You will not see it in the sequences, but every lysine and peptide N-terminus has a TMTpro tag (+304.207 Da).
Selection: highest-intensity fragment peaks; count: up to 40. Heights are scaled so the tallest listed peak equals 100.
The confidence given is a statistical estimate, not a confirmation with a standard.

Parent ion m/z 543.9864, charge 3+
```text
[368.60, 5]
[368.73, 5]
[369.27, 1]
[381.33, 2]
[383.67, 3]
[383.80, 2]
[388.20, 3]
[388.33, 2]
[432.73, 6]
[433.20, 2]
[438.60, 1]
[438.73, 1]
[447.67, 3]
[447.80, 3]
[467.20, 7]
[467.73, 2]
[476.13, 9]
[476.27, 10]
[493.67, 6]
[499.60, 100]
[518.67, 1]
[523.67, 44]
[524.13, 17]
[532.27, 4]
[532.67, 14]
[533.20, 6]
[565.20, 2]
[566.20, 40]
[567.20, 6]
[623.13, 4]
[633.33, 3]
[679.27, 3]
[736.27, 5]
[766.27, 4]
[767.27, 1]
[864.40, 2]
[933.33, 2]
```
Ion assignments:
368.73 b4^2
383.67 y4^2
432.73 b5^2
447.80 y5^2
467.20 b6-H2O^2
476.13 b2 or b6^2
523.67 b7-H2O^2
532.67 b7^2
566.20 y2
567.20 y2 13C
623.13 b3
679.27 y3
736.27 b4
766.27 y4
767.27 y4 13C
864.40 b5
933.33 b6-H2O
ID: NGFIQSLKD
Chance of being right: 99%
Molecular formula: C61[13C]14H122N14[15N]4O21 | Backbone bonds with an ion: 5 of 8 | Observed mass: 1628.937 Da | Peptide ends: one end was not made by the enzyme | Residues whose order the peaks leave open: N1-F3, K8-D9

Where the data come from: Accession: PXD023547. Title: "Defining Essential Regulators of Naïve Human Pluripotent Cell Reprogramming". In terms of species, the sample is from Homo sapiens. Conditions of this sample: material: pluripotent stem cell chromatin; extract: anti-PCGF3+5 chromatin immunoprecipitation (RIME). The proteins underwent trypsin digestion. The measurements used Orbitrap Fusion Lumos as the mass spectrometer and CID for fragmentation. Low-resolution MS/MS; allow 0.5 m/z on fragment masses.